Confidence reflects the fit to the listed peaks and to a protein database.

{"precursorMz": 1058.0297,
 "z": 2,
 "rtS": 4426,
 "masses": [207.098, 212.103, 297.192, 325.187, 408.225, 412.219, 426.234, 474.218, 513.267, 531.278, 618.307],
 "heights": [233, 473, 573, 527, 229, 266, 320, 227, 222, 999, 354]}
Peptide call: VTASDPLDALGSEGALSPGGLTS
Posterior probability: 0.60
Measured neutral mass: 2114.045 Da
Peaks accounted for:
- y2, 207.10
- y6, 531.28
- y7, 618.31
- b5, 474.22
- y6-H2O, 513.27
- int(PGG), 212.10
- int(PGGL), 325.19
- int(PGGLT), 426.23

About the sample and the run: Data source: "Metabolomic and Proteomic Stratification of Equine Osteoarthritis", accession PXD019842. The analysed material came from Equus caballus. The peptides result from digestion with trypsin. Acquisition was done on Q Exactive.